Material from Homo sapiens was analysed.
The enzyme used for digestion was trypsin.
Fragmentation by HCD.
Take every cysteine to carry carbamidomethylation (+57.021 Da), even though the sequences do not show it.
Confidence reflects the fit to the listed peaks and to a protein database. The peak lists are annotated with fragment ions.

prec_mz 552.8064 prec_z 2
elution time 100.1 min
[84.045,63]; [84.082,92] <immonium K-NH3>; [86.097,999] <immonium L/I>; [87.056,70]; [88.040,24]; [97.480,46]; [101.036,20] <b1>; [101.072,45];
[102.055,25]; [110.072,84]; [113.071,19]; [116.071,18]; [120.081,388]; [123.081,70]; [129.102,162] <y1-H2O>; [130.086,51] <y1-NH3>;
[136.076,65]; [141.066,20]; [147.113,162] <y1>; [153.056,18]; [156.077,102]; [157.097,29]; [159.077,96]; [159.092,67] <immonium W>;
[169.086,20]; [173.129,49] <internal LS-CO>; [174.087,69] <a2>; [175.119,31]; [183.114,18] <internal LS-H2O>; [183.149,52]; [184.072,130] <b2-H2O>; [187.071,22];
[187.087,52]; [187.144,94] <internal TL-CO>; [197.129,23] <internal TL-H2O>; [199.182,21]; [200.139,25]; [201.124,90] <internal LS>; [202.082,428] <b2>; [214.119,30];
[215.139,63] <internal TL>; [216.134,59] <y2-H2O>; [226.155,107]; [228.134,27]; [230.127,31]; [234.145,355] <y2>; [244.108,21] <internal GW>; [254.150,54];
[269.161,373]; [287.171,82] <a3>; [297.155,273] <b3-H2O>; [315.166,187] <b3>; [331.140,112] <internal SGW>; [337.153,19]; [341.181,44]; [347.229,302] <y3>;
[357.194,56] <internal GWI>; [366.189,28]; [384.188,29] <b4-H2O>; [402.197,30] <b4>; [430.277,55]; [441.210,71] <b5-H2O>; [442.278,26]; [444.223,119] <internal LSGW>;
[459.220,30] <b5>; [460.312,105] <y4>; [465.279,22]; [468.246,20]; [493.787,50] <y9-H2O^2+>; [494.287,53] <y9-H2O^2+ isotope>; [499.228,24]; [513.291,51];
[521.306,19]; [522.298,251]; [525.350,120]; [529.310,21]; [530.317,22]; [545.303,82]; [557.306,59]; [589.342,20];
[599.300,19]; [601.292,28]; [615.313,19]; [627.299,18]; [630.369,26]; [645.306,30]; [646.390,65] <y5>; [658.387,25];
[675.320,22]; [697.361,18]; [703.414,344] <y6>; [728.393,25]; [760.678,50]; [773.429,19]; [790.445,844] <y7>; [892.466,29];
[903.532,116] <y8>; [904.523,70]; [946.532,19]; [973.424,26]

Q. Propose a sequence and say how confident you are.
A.
1. (carb)-GTLSGWILSK (high)

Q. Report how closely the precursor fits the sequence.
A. The mass error is +0.7 ppm, as the calculated m/z is 552.8060.

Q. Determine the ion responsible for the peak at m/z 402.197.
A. m/z 402.197 is labelled b4, which refers to the first 4 residues (GTLS), charge 1+.

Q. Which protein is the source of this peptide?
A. Calnexin (CANX, P27824), residues 78 to 87.

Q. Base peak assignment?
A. At m/z 86.097 the ion is immonium L/I, which denotes the immonium ion of leucine or isoleucine.